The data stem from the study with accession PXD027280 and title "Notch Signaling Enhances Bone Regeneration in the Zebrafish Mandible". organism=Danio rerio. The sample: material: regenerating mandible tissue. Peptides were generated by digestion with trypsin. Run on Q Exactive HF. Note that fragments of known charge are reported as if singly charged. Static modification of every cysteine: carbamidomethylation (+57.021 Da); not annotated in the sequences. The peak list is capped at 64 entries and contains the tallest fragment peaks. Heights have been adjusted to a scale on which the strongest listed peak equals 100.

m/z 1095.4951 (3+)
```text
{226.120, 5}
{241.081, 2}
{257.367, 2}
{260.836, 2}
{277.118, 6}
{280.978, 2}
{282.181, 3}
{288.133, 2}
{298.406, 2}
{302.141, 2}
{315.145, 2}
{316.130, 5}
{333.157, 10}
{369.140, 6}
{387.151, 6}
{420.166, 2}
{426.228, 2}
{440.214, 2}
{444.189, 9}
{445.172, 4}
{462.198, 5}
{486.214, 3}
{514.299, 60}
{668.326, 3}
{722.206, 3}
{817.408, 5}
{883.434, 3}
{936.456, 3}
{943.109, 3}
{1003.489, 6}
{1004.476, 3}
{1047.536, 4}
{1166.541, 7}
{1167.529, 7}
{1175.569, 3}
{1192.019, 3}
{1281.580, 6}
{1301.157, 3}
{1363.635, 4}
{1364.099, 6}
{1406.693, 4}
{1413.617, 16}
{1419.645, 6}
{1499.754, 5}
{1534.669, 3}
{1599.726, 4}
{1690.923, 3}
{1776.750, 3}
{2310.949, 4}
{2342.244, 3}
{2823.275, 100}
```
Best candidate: QGFEPPTFTGWFLGWDHDYWSTDPLER
Chance of being right: 0.90
Molecular formula: C156H202N36O44 | Precursor mass error: -1.2 ppm | Intensity explained: 63% | Protein's organism: Danio rerio | Observed mass: 3283.463 Da | Residues whose order the peaks leave open: Q1-F3, P6-L13, G14-H17, S21-D23, P24-R27
Peaks accounted for:
y4 514.299
y7 +STD 817.408
y8 +W 1003.489
y9 +Y 1166.541
y10 +D 1281.580
y14 1776.750
y22^2 1363.635
y23 +P 2823.275
b3 +QGF 333.157
b4 +E 462.198
b3-H2O 315.145
b3-NH3 316.130
b4-H2O 444.189
b4-NH3 445.172
int FE 277.118